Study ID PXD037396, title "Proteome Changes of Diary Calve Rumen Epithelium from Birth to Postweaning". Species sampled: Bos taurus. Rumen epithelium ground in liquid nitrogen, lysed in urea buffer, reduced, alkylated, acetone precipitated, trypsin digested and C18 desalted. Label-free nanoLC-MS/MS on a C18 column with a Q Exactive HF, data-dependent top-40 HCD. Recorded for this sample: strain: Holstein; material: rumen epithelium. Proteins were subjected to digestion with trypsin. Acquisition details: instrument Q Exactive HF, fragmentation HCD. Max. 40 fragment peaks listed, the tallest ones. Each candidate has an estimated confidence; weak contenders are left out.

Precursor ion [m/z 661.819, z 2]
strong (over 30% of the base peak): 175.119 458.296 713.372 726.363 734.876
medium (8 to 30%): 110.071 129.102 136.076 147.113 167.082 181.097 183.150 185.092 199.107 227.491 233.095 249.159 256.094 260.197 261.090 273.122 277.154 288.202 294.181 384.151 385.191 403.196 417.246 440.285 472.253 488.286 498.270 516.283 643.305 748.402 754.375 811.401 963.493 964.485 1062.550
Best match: EMVSQYLHTSK
Posterior probability: 0.99
Monoisotopic mass: 1321.6336 Da; Source protein: Diaphanous related formin 1 (DIAPH1, A0ABI0NVG4); Organism: Bos taurus
Interpreted peaks: 963.493 -> y(8); 233.095 -> a(2); 261.090 -> b(2); 748.402 -> y(6); 472.253 -> y(4); 136.076 -> imm Y; 1062.550 -> y(9); 147.113 -> y(1); 129.102 -> y(1)-H2O; 110.071 -> imm H